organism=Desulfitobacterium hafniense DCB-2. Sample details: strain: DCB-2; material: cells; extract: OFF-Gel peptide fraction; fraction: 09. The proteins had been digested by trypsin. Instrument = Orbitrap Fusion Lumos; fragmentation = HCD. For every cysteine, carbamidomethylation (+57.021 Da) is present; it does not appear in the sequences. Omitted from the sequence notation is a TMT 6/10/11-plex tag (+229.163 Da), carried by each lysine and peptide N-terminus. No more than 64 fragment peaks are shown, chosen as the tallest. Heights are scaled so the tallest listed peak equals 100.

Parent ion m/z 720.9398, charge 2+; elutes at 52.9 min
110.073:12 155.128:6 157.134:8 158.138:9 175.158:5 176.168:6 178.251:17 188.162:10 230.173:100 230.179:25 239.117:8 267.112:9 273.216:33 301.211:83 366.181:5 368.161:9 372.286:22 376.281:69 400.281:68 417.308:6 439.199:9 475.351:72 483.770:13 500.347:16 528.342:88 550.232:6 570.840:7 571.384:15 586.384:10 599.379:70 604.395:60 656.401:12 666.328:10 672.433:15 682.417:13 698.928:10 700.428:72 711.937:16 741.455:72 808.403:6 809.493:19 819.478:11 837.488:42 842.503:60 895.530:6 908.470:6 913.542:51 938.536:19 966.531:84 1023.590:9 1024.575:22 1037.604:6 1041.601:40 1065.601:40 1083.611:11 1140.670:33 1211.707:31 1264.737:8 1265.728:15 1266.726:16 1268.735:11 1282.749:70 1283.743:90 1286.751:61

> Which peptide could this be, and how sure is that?
1. AVQATHEVK, confident, 99%

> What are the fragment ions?
230.173 is cleaved tag, 528.342 is b3, 966.531 is b7, 301.211 is b1, 475.351 is y2, 700.428 is b5, 741.455 is y4, 599.379 is b4, 376.281 is y1, 400.281 is b2, 842.503 is y5, 604.395 is y3, 913.542 is y6, 837.488 is b6, 1041.601 is y7, 1065.601 is b8, 1140.670 is y8, 273.216 is a1, 1024.575 is y7-NH3, 372.286 is a2, 938.536 is a7, 809.493 is a6, 711.937 is precursor-H2O²⁺, 500.347 is a3, 571.384 is a4, 672.433 is a5, 483.770 is b7²⁺, 682.417 is b5-H2O, 110.073 is Imm-H, 819.478 is b6-H2O, 586.384 is y3-H2O, 368.161 is THE internal, 267.112 is HE internal, 1023.590 is y7-H2O, 439.199 is ATHE internal, 239.117 is TH internal, 570.840 is y8²⁺, 1037.604 is a8, 895.530 is y6-H2O, 366.181 is HEV internal

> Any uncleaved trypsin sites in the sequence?
None.

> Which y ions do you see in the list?
y1, y2, y3, y4, y5, y6, y7 and y8.

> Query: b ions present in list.
b1, b2, b3, b4, b5, b6, b7 and b8.